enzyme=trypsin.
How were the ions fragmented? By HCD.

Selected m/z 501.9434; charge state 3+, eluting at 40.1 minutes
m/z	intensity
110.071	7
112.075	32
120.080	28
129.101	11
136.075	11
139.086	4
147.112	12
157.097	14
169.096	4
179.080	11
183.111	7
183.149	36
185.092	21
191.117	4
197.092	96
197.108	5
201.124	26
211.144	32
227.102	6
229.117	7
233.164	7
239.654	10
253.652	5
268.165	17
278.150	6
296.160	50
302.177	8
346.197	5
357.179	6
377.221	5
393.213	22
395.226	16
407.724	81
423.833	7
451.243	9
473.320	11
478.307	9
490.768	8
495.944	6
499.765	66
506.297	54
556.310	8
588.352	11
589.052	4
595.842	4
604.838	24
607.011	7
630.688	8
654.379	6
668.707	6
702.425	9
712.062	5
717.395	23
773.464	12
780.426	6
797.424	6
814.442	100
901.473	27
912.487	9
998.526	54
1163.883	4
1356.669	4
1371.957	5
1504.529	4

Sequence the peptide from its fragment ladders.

From precursor m/z 501.9434 and charge 3+, the neutral mass comes to 1502.808 Da.

The y series is read from the C-terminus and starts from water plus a proton (19.018):
y1 147.112: +128.094 = K
y(n) 473.320: +326.208 = an open gap
y(n) 588.352: +115.032 = D
y(n) 717.395: +129.043 = E
y(n) 814.442: +97.047 = P
y(n) 901.473: +87.031 = S
y(n) 998.526: +97.053 = P
Gap between the last y ion and the whole peptide (MH+): 505.29 = an open gap

b series, N-terminal residue first, counted from a proton (1.007):
b(n) 197.092: +196.085 = an open gap
b(n) 296.160: +99.068 = V
b(n) 393.213: +97.053 = P
b(n) 506.297: +113.084 = L/I

These steps get as far as (196.085 Da)VPLPSPED(326.208 Da)K, leaving the gaps open. Leu and Ile weigh the same, so both are written L.

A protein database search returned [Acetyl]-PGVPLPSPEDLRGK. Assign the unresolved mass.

[Acetyl]-PG accounts for the 196.085 gap (calc. 196.085).
LRG accounts for the 326.208 gap (calc. 326.207).
The peptide's calculated mass is 1502.809 Da.

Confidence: confident
Annotated peaks: 147.112 (y1), 473.320 (y4), 588.352 (y5), 717.395 (y6), 814.442 (y7), 407.724 (y7²⁺), 901.473 (y8), 451.243 (y8²⁺), 998.526 (y9), 499.765 (y9²⁺), 556.310 (y10²⁺), 604.838 (y11²⁺), 654.379 (y12²⁺), 197.092 (b2), 296.160 (b3), 393.213 (b4), 506.297 (b5), 129.101 (y1-H2O), 797.424 (y7-NH3), 490.768 (y9-H2O²⁺), 179.080 (b2-H2O), 278.150 (b3-H2O), 112.075 (a1), 169.096 (a2), 268.165 (a3), 495.944 (precursor-H2O³⁺), 157.097 (int GV), 183.149 (int PL-CO), 185.092 (int PS), 201.124 (int DL-CO), 211.144 (int PL), 227.102 (int PE), 229.117 (int DL), 395.226 (int PLPS)